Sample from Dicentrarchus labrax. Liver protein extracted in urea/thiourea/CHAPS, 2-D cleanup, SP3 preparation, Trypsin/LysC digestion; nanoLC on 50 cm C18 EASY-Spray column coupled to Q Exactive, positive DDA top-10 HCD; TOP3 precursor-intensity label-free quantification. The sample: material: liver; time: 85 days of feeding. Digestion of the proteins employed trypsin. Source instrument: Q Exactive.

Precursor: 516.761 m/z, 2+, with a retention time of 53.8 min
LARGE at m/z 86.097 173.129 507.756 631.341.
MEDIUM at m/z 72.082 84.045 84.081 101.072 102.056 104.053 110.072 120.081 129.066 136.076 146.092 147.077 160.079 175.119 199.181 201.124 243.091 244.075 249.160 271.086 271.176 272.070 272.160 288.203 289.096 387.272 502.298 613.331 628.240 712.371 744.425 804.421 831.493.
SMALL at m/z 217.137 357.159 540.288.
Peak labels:
  72.082 immonium V
  84.045 immonium E-H2O
  86.097 immonium L/I
  101.072 a1
  102.056 immonium E
  175.119 y1
  271.086 b2-H2O
  271.176 y2-NH3
  272.070 b2-NH3
  288.203 y2
  289.096 b2
  387.272 y3
  502.298 y4
  507.756 precursor-H2O++
  613.331 y5-H2O
  628.240 b5-H2O
  631.341 y5
  744.425 y6
Best candidate: QC[Carbamidomethyl]IEDVIR
Estimated confidence: 99%
Chemical formula: C42H73N13O15S
Theoretical neutral mass: 1031.5070 Da
Matched intensity: 63%
Backbone bonds with an ion: 6 of 7
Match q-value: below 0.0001